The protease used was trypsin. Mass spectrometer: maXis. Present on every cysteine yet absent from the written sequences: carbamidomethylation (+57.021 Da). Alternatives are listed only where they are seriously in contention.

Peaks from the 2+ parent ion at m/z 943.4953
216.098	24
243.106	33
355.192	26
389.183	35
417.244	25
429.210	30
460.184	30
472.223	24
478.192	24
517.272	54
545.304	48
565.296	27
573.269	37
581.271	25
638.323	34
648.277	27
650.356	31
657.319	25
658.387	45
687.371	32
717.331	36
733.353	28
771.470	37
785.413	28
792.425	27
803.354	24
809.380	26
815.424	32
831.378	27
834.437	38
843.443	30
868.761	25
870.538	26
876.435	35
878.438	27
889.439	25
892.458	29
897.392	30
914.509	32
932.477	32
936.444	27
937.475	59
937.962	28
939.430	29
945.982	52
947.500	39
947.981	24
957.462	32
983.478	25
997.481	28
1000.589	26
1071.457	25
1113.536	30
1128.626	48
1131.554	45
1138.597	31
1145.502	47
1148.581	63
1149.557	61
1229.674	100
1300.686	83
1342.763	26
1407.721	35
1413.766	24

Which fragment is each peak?
y3 +EIR 417.244
y4 +Q 545.304
y5 +L 658.387
y6 +L 771.470
y7 +V 870.538
y9 +EE 1128.626
y10 +T 1229.674
y11 +I 1342.763
y14++ +NDN 843.443
b6 657.319
y14-H2O++ 834.437

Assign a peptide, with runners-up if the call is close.
SINDNITEEVLLQEIR
Confidence: 99%

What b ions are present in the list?
b6.

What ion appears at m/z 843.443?
Assignment for m/z 843.443: y14++, i.e. the last 14 residues (NDNITEEVLLQEIR), charge 2+.